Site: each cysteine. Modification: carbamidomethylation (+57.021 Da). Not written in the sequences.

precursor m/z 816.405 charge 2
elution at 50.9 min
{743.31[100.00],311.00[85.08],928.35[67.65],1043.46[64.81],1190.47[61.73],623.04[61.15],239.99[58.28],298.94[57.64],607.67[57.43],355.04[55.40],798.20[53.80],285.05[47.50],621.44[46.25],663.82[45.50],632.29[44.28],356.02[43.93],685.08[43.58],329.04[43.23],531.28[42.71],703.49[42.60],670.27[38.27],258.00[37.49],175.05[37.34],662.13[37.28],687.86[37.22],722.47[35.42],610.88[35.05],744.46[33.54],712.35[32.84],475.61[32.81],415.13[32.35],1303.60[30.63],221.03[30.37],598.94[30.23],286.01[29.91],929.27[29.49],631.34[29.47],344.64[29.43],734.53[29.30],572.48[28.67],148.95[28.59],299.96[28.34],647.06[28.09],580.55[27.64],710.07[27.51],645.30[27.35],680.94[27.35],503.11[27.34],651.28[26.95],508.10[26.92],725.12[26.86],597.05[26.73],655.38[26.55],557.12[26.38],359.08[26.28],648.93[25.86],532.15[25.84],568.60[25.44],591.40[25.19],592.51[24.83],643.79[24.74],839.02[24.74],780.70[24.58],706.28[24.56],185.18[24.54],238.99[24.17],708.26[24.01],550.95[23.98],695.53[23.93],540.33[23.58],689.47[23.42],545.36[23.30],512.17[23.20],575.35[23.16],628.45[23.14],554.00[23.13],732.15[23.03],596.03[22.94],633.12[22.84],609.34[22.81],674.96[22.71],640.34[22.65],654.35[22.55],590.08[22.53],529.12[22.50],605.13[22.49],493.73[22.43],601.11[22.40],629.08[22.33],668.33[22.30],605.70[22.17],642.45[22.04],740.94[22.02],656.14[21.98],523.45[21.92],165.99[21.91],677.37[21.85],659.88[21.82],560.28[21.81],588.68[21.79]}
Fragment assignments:
175.05: y1
531.28: y4
743.31: y6
928.35: y8
1043.46: y9
1190.47: y10
1303.60: y11
687.86: y12++
258.00: b2
329.04: b3
239.99: b2-H2O
311.00: b3-H2O
744.46: y6 isotope
929.27: y8 isotope
Rank 1: EQALFDGQPDLKDR 99%
Mods: none | Precursor neutral mass: 1630.795 Da | Termini: one end was not made by the enzyme | Order taken from the database: E1-Q2, G7-Q8, P9-D10, L11-D13

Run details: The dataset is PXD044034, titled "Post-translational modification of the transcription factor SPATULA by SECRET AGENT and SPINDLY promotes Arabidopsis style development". The sample derives from Arabidopsis thaliana. Digested with trypsin. Which instrument and fragmentation? Orbitrap Fusion and HCD. Fragment masses are of low resolution, good to about 0.5 m/z.